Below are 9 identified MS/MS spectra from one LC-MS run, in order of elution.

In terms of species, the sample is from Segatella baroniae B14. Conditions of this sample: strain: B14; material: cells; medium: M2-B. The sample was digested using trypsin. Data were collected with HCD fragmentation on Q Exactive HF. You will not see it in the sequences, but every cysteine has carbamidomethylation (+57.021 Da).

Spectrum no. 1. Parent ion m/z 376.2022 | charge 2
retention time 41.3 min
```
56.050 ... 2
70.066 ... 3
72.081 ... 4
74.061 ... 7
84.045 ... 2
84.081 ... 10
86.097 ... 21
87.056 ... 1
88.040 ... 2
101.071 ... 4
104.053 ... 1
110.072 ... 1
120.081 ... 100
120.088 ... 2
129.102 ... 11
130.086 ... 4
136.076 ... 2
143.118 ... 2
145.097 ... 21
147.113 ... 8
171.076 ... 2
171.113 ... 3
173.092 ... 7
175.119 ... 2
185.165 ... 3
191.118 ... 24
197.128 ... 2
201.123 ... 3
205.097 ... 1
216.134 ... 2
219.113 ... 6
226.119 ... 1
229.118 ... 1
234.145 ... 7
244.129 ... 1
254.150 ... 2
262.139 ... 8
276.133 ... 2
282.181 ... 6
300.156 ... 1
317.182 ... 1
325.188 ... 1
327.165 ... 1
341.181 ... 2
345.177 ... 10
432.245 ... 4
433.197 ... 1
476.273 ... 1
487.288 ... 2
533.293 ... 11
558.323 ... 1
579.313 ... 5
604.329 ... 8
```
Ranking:
#1 TAFGIDK | 0.90
PTMs: none; Calculated mass: 750.3912 Da; Intensity explained: 73%; Protein: Uronate isomerase (uxaC, D8DWI0); Organism: Segatella baroniae; Observed mass: 750.390 Da; Residues the ladder does not order: T1-A2, G4-I5
Matched peaks: a_1 (74.061), imm(K-NH3) (84.081), imm(L/I) (86.097), imm(D) (88.040), imm(F) (120.081), y_1-H2O (129.102), y_1-NH3 (130.086), GI-CO internal (143.118), a_2 (145.097), y_1 (147.113), GI internal (171.113), b_2 (173.092), AF-CO internal (191.118), ID-CO internal (201.123), FG internal (205.097), AF internal (219.113), ID internal (229.118), y_2-H2O (244.129), y_2 (262.139), AFG internal (276.133), y_4 (432.245), y_5 (579.313)

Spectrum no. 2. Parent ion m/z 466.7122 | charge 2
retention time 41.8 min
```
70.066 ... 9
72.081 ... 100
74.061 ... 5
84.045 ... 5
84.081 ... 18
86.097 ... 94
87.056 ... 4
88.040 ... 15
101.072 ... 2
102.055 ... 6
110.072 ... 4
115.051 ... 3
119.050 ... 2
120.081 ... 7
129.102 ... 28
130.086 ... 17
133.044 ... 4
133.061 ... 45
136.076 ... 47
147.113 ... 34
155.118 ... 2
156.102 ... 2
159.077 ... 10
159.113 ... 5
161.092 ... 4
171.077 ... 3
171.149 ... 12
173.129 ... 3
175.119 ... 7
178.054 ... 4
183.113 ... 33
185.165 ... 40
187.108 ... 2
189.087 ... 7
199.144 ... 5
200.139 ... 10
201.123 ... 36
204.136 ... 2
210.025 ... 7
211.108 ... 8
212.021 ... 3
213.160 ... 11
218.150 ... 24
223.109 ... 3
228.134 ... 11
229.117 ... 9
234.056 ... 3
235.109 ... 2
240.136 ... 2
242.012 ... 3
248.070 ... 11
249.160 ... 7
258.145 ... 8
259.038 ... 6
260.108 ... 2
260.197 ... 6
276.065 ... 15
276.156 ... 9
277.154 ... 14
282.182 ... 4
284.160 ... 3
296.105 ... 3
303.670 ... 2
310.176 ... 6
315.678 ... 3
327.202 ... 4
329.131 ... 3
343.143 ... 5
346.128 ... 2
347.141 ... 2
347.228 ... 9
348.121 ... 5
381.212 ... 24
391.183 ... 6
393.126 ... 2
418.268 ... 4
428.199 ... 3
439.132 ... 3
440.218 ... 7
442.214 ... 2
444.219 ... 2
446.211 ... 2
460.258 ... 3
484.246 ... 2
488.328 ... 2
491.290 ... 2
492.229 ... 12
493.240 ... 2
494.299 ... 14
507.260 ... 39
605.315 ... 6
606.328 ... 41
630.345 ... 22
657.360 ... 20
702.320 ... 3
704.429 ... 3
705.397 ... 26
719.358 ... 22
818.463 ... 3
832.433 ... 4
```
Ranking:
#1 DCYLYAK | 0.99
PTMs: only the fixed ones; Calculated mass: 931.4110 Da; Intensity explained: 37%; Protein: Beta-galactosidase (PBR_1723, D8DW02); Organism: Segatella baroniae; Observed mass: 931.410 Da; Residues the ladder does not order: D1-C2
Matched peaks: imm(K-NH3) (84.081), imm(L/I) (86.097), a_1 (88.040), y_1-H2O (129.102), y_1-NH3 (130.086), imm(C(cam)) (133.044), imm(Y) (136.076), y_1 (147.113), y_2-H2O (200.139), y_2-NH3 (201.123), y_2 (218.150), a_2 (248.070), b_2 (276.065), y_3 (381.212), b_3 (439.132), YLY internal (440.218), y_4 (494.299), y_5 (657.360)
Probably mixed in: VLNITDEK (2+), giving b_2 (213.160), y_2 (276.156), b_3 (327.202), y_3 (391.183), y_4 (492.229), y_5 (605.315), y_6 (719.358)

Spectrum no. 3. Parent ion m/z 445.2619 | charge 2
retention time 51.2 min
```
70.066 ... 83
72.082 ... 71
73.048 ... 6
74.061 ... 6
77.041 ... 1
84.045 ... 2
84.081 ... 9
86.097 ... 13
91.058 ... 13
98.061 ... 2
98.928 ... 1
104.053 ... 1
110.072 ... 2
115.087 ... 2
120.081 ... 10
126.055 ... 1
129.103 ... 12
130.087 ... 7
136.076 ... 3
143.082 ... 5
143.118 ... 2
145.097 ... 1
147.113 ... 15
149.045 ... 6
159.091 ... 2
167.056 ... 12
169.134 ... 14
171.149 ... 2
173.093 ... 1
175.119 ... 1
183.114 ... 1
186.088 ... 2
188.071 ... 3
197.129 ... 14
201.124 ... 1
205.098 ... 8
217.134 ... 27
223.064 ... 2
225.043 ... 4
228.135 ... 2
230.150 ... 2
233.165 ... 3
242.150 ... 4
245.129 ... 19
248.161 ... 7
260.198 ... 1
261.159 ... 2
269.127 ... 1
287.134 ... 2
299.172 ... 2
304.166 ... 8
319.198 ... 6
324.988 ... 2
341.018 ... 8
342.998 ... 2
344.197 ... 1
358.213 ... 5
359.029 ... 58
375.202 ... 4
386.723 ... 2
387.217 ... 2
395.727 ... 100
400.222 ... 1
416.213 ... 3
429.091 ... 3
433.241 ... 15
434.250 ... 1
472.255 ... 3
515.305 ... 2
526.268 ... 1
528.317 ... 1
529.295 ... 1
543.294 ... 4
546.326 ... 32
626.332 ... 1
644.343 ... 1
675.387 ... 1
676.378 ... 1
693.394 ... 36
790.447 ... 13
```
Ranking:
#1 VPFINATK | 0.99
PTMs: none; Calculated mass: 888.5069 Da; Intensity explained: 76%; Protein: Transcriptional regulator, GntR family (PBR_1298, D8DTP7); Organism: Segatella baroniae; Observed mass: 888.509 Da; Residues the ladder does not order: none
Matched peaks: imm(P) (70.066), imm(V) (72.082), imm(T) (74.061), imm(K-NH3) (84.081), imm(L/I) (86.097), imm(F) (120.081), y_1-H2O (129.103), y_1-NH3 (130.087), AT-CO internal (145.097), y_1 (147.113), a_2 (169.134), AT internal (173.093), NA internal (186.088), b_2 (197.129), PF-CO internal (217.134), IN internal (228.135), y_2-H2O (230.150), FI-CO internal (233.165), PF internal (245.129), y_2 (248.161), FI internal (261.159), NAT-H2O internal (269.127), NAT internal (287.134), INA internal (299.172), y_3 (319.198), b_3 (344.197), PFI internal (358.213), FIN internal (375.202), y_7-H2O^2 (386.723), y_7-NH3^2 (387.217), y_7^2 (395.727), INAT internal (400.222), y_4-NH3 (416.213), y_4 (433.241), PFIN internal (472.255), y_5-H2O (528.317), y_5-NH3 (529.295), PFINA internal (543.294), y_5 (546.326), PFINAT internal (644.343), y_6-H2O (675.387), y_6 (693.394), y_7 (790.447)

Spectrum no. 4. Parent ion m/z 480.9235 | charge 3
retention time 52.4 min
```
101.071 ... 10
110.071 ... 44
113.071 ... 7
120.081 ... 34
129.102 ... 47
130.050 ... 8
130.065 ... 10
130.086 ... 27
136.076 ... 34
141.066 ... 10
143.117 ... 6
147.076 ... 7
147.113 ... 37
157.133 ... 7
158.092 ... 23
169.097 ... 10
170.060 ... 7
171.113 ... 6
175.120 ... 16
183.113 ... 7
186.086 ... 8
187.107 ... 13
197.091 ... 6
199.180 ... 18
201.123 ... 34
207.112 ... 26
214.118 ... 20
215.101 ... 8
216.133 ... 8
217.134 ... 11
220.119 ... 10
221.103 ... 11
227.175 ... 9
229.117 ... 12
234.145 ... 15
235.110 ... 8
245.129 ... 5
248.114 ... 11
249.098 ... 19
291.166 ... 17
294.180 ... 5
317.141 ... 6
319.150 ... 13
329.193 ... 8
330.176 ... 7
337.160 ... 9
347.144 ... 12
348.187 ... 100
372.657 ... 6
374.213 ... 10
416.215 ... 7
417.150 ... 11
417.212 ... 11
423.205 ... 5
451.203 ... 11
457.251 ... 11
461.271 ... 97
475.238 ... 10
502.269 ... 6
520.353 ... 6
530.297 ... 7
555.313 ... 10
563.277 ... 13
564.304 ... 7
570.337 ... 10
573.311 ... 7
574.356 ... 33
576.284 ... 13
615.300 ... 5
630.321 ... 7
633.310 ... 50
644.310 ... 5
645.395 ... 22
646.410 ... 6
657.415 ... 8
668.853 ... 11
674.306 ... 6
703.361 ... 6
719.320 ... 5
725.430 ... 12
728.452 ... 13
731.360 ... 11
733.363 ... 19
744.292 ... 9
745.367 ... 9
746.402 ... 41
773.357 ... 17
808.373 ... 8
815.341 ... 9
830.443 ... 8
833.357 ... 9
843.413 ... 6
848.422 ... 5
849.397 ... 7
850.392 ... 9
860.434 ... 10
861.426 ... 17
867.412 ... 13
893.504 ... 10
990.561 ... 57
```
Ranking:
#1 NAQHPFTAIIGGSK | 0.99
PTMs: none; Calculated mass: 1439.7521 Da; Intensity explained: 45%; Protein: Phosphoglycerate kinase (pgk, D8DY78); Organism: Segatella baroniae; Observed mass: 1439.749 Da; Residues the ladder does not order: N1-A2, Q3-H4, F6-T7
Matched peaks: imm(Q) (101.071), imm(H) (110.071), imm(F) (120.081), y_1-H2O (129.102), y_1-NH3 (130.086), y_1 (147.113), a_2 (158.092), b_2 (186.086), y_2-H2O (216.133), y_2 (234.145), y_3 (291.166), y_4-H2O (330.176), AQH internal (337.160), y_4 (348.187), PFTA internal (417.212), b_4 (451.203), y_5 (461.271), PFTAI internal (530.297), y_11-H2O^2 (555.313), y_6 (574.356), y_7 (645.395), b_8-H2O (849.397), b_8-NH3 (850.392), b_8 (867.412), y_9 (893.504), y_10 (990.561)

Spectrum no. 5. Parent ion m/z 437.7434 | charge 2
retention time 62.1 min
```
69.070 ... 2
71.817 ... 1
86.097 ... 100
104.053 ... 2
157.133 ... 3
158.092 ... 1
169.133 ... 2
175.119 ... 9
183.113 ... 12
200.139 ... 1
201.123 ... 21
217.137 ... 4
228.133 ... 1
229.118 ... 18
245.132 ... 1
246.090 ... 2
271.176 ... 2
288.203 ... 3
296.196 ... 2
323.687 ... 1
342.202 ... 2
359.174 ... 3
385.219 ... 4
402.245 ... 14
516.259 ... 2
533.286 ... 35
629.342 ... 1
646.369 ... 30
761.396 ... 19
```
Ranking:
#1 LDIMNLR | 0.99
PTMs: none; Calculated mass: 873.4742 Da; Intensity explained: 93%; Protein: TonB-dependent receptor, plug (PBR_0363, D8DY14); Organism: Segatella baroniae; Observed mass: 873.472 Da; Residues the ladder does not order: none
Matched peaks: imm(L/I) (86.097), imm(M) (104.053), y_1-NH3 (158.092), y_1 (175.119), NL-CO internal (200.139), a_2 (201.123), IM-CO internal (217.137), NL internal (228.133), b_2 (229.118), IM internal (245.132), MN internal (246.090), y_2-NH3 (271.176), y_2 (288.203), y_5^2 (323.687), b_3 (342.202), IMN internal (359.174), y_3-NH3 (385.219), y_3 (402.245), y_4-NH3 (516.259), y_4 (533.286), y_5-NH3 (629.342), y_5 (646.369), y_6 (761.396)

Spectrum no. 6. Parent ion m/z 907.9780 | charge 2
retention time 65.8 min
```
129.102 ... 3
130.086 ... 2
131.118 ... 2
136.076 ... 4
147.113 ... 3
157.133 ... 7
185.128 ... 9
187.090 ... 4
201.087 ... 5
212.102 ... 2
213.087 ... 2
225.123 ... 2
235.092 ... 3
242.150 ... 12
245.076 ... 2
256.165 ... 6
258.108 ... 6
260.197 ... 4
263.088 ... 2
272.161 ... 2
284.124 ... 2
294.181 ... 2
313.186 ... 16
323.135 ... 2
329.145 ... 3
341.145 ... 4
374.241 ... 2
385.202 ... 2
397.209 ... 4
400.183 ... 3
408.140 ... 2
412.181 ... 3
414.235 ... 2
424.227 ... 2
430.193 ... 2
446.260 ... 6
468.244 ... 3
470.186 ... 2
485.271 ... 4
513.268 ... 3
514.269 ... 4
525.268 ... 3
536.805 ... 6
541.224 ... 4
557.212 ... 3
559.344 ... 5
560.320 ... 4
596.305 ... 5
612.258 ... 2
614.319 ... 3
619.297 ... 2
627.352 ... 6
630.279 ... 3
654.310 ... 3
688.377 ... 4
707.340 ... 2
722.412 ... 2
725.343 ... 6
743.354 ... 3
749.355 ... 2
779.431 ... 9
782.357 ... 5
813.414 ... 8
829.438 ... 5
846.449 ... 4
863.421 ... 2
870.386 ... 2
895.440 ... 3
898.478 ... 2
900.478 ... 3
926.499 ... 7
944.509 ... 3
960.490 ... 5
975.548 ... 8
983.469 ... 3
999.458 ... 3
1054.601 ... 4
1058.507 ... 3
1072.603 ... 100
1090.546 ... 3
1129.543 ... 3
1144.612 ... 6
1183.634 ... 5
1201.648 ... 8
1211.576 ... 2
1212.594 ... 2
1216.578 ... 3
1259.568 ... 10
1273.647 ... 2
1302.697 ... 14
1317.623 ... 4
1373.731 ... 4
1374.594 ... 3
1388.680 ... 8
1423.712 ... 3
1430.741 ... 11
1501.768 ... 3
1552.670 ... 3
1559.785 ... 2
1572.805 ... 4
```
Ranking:
#1 ALAEGATEPPVGYIGEIK | 0.99
PTMs: none; Calculated mass: 1813.9462 Da; Intensity explained: 54%; Protein: Putative beta-hydroxyacyl-(Acyl-carrier-protein) dehydratase (PBR_1717, D8DVZ6); Organism: Segatella baroniae; Observed mass: 1813.941 Da; Residues the ladder does not order: A1-L2, P10-V11, G15-E16
Matched peaks: y_1-H2O (129.102), y_1-NH3 (130.086), imm(Y) (136.076), y_1 (147.113), a_2 (157.133), b_2 (185.128), AE internal (201.087), b_3 (256.165), AEG internal (258.108), y_2 (260.197), PPV internal (294.181), AEGA internal (329.145), b_4 (385.202), y_4 (446.260), a_6 (485.271), b_6 (513.268), PPVGY internal (514.269), y_10^2 (536.805), y_5 (559.344), b_7-H2O (596.305), b_7 (614.319), PPVGYI internal (627.352), y_6 (722.412), b_8-H2O (725.343), b_8 (743.354), y_7 (779.431), y_9 (975.548), y_10-H2O (1054.601), y_10 (1072.603), y_11-H2O (1183.634), y_11 (1201.648), y_12 (1302.697), y_13 (1373.731), y_14 (1430.741), y_15 (1559.785)

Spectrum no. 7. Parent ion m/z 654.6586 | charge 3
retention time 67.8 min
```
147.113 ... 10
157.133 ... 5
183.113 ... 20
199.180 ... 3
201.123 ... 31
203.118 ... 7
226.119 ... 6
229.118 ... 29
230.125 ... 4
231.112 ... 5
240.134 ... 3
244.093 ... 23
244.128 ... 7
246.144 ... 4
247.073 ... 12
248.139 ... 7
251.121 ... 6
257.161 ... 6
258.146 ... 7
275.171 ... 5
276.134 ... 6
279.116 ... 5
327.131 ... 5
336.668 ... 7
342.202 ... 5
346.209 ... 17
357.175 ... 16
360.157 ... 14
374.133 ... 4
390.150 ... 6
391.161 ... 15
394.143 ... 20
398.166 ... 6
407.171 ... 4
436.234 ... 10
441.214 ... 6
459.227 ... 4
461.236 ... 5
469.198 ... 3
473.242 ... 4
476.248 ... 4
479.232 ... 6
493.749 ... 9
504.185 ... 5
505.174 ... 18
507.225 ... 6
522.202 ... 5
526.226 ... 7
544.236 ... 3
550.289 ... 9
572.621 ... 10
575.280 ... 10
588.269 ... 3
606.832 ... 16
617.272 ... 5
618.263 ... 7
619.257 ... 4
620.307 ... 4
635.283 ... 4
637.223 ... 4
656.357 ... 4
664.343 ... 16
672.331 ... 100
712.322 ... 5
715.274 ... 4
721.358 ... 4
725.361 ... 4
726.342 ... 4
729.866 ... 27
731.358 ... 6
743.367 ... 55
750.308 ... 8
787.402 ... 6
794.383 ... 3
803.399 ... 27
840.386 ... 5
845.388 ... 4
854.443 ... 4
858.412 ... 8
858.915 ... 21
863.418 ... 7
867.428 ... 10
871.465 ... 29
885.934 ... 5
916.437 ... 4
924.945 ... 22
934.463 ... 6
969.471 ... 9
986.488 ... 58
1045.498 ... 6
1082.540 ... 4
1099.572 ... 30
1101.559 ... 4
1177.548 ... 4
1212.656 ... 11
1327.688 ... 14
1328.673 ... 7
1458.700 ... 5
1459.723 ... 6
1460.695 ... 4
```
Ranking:
#1 LDQFMDLIDKAPNDAQK | 0.99
PTMs: none; Calculated mass: 1960.9564 Da; Intensity explained: 78%; Protein: OmpA family protein (PBR_0350, D8DY01); Organism: Segatella baroniae; Observed mass: 1960.954 Da; Residues the ladder does not order: none
Matched peaks: y_1 (147.113), a_2 (201.123), b_2 (229.118), DQ internal (244.093), DK internal (244.128), MD internal (247.073), QF-CO internal (248.139), FM-CO internal (251.121), y_2-H2O (257.161), y_2-NH3 (258.146), y_2 (275.171), QF internal (276.134), FM internal (279.116), PND internal (327.131), y_6^2 (336.668), DLI internal (342.202), y_3 (346.209), b_3 (357.175), MDL internal (360.157), DQF internal (391.161), FMD internal (394.143), APND internal (398.166), QFM internal (407.171), y_8^2 (436.234), y_4 (461.236), MDLI internal (473.242), y_9^2 (493.749), FMDL internal (507.225), DQFM internal (522.202), PNDAQ internal (526.226), y_10^2 (550.289), y_5 (575.280), y_11^2 (606.832), b_5-H2O (617.272), b_5-NH3 (618.263), b_5 (635.283), y_12^2 (664.343), y_6 (672.331), y_13-NH3^2 (721.358), y_7-H2O (725.361), y_7-NH3 (726.342), y_13^2 (729.866), y_7 (743.367), b_6 (750.308), y_14^2 (803.399), b_7-H2O (845.388), y_8-NH3 (854.443), y_15-H2O^2 (858.412), y_15-NH3^2 (858.915), y_15^2 (867.428), y_8 (871.465), y_16-NH3^2 (916.437), y_16^2 (924.945), y_9-NH3 (969.471), y_9 (986.488), y_10-NH3 (1082.540), y_10 (1099.572), y_11 (1212.656), y_12 (1327.688)

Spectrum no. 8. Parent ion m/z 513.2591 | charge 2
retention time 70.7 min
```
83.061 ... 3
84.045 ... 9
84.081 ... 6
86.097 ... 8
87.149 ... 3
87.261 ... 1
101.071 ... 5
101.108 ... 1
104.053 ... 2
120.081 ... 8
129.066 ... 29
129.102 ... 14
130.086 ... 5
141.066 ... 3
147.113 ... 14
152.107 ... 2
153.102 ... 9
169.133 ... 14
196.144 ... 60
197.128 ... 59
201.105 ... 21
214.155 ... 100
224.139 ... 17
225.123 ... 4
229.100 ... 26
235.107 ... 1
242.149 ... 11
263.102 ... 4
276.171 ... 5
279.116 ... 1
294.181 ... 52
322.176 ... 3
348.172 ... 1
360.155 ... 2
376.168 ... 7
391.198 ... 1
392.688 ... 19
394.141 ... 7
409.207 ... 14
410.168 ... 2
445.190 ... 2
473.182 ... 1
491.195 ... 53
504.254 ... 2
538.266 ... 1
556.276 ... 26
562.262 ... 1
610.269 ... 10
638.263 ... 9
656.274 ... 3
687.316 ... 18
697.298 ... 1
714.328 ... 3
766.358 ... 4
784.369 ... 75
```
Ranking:
#1 QIPMFDFK | 0.99
PTMs: none; Calculated mass: 1024.5052 Da; Intensity explained: 73%; Protein: Phosphoenolpyruvate carboxykinase (ATP) (pckA, D8DZS4); Organism: Segatella baroniae; Observed mass: 1024.504 Da; Residues the ladder does not order: Q1-I2
Matched peaks: imm(Q-NH3) (84.045), imm(K-NH3) (84.081), imm(L/I) (86.097), a_1 (101.071), imm(K) (101.108), imm(M) (104.053), imm(F) (120.081), y_1-H2O (129.102), y_1-NH3 (130.086), y_1 (147.113), PM-CO internal (201.105), a_2 (214.155), b_2-H2O (224.139), b_2-NH3 (225.123), PM internal (229.100), FD-CO internal (235.107), b_2 (242.149), FD internal (263.102), y_2-H2O (276.171), MF internal (279.116), y_2 (294.181), b_3-NH3 (322.176), PMF internal (376.168), y_3-H2O (391.198), y_6^2 (392.688), MFD internal (394.141), y_3 (409.207), FDF internal (410.168), PMFD internal (491.195), precursor-H2O^2 (504.254), y_4-H2O (538.266), y_4 (556.276), PMFDF internal (638.263), y_5 (687.316), b_6-H2O (714.328), y_6-H2O (766.358), y_6 (784.369)

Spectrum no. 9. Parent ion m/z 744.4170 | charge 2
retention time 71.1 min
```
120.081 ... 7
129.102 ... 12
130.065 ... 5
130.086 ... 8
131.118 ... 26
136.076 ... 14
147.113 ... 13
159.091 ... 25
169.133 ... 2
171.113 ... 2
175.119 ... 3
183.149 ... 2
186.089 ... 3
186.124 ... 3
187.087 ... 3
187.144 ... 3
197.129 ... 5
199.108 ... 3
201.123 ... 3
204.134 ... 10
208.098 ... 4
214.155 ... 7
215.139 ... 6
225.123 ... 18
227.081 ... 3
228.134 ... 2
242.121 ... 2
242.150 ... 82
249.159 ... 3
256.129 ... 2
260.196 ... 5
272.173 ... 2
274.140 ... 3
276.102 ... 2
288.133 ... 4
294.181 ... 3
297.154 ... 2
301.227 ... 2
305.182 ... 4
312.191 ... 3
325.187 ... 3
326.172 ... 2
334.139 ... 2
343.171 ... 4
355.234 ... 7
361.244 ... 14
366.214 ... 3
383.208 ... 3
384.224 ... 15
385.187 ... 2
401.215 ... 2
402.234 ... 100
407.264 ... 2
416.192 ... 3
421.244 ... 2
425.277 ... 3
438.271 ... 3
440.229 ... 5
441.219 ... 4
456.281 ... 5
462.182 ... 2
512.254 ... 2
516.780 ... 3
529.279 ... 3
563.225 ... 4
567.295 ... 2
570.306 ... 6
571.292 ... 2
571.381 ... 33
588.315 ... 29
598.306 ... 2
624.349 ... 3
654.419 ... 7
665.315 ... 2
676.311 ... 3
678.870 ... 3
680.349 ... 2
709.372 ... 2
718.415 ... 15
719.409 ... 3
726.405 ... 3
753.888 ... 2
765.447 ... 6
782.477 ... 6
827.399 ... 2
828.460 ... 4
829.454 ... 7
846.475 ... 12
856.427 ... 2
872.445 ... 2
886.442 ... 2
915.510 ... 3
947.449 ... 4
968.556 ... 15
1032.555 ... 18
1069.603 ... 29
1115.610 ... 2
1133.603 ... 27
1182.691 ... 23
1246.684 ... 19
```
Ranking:
#1 QLLTPLRDQFTR | 0.85
PTMs: none; Calculated mass: 1486.8256 Da; Intensity explained: 26%; Protein: Beta-galactosidase (lacZ, P00722); Organism: Escherichia coli; Observed mass: 1486.819 Da; Residues the ladder does not order: Q1-L2, P5-T11
Matched peaks: imm(F) (120.081), y_1 (175.119), a_2 (214.155), b_2-NH3 (225.123), b_2 (242.150), LTP-H2O internal (294.181), LTP internal (312.191), b_3 (355.234), LLTP internal (425.277), b_4-H2O (438.271), b_4 (456.281), y_8^2 (516.780), y_8 (1032.555), y_9 (1133.603), y_10 (1246.684)